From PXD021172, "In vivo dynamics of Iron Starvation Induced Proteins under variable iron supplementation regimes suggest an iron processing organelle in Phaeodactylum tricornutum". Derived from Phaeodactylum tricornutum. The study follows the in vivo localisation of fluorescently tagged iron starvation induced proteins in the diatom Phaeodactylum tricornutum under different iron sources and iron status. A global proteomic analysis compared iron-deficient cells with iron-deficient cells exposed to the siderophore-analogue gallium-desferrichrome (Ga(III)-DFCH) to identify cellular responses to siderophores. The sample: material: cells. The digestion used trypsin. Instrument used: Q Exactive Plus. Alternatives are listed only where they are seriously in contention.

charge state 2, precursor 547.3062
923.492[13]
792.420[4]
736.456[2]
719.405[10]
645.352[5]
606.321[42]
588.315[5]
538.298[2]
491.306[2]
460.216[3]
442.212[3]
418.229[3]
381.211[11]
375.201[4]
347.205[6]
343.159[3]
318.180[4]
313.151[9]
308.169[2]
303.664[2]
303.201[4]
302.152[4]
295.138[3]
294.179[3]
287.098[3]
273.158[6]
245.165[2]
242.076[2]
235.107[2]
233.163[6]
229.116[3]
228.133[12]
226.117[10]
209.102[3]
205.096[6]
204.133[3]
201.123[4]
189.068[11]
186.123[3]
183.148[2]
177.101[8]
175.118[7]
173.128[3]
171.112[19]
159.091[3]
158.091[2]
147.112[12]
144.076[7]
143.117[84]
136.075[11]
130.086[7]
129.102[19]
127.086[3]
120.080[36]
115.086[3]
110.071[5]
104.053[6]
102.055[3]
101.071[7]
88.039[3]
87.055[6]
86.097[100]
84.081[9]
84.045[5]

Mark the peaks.
84.045 = Q-NH3 immonium; 84.081 = K-NH3 immonium; 86.097 = L/I immonium; 101.071 = Q immonium; 120.080 = F immonium; 129.102 = y1-H2O; 130.086 = y1-NH3; 143.117 = a2; 147.112 = y1; 171.112 = b2; 177.101 = int(GF-CO); 205.096 = int(GF); 226.117 = int(PQ); 228.133 = b3; 235.107 = int(SF); 294.179 = y2; 295.138 = int(PQS-H2O); 303.664 = y5++; 313.151 = int(PQS); 318.180 = int(IGF); 347.205 = a4; 375.201 = b4; 381.211 = y3; 460.216 = int(PQSF); 538.298 = p-H2O++; 588.315 = y5-H2O; 606.321 = y5; 719.405 = y6; 923.492 = y8

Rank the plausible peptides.
GIGFLPQSFK (prob. 99%)

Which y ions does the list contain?
y1, y2, y3, y5, y6 and y8.